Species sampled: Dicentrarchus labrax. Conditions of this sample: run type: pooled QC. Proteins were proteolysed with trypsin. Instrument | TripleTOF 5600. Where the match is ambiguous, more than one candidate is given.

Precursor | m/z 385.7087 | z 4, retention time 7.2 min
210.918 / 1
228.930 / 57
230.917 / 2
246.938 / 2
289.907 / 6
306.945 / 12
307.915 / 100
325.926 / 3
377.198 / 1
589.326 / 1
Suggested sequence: NIIHGSDTLENAKK - 60%
Explained peaks: y5+ at 589.326